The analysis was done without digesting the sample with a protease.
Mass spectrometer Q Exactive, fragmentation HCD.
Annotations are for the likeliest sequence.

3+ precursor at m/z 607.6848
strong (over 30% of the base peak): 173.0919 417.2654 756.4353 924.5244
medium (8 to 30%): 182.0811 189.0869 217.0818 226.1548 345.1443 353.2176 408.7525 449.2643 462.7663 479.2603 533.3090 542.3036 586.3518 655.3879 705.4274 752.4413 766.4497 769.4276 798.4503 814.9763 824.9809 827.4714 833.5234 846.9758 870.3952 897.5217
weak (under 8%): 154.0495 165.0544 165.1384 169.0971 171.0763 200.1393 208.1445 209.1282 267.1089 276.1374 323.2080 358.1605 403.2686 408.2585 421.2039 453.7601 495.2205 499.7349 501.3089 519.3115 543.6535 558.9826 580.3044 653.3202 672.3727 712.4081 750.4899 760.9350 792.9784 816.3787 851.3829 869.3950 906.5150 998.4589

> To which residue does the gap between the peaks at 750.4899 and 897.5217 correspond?
Observed difference: 147.0318. Matching residue: methionine (M) with oxidation. Residue mass: 147.0354.

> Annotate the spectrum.
| m/z | ion |
|---|---|
| 173.0919 | y2 |
| 542.3036 | y6 |
| 655.3879 | y7 |
| 756.4353 | y8 |
| 827.4714 | y9 |
| 924.5244 | y10 |
| 462.7663 | y10^2+ |
| 798.4503 | y16^2+ |
| 846.9758 | y17^2+ |
| 226.1548 | b2 |
| 323.2080 | b3 |
| 750.4899 | b7 |
| 897.5217 | b8 |
| 449.2643 | b8^2+ |
| 533.3090 | b10^2+ |
| 824.9809 | b16^2+ |
| 906.5150 | y10-H2O |
| 453.7601 | y10-H2O^2+ |
| 766.4497 | y16-CH4SO^2+ |
| 814.9763 | y17-CH4SO^2+ |
| 208.1445 | b2-H2O |
| 209.1282 | b2-NH3 |
| 833.5234 | b8-CH4SO |
| 586.3518 | p-CH4SO^3+ |
| 169.0971 | int PA |
| 672.3727 | int PKVSLM(ox) |

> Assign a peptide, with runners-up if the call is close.
KPPKVSLM(ox)PATLARAAPG - 99%

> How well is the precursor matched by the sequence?
Theoretical m/z = 607.6854, thus error = -0.9 ppm.

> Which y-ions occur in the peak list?
y2, y6, y7, y8, y9, y10, y16 and y17.

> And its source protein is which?
Tapasin (TAPBP, O15533), residues 290 to 307.

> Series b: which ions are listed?
b2, b3, b7, b8, b10 and b16.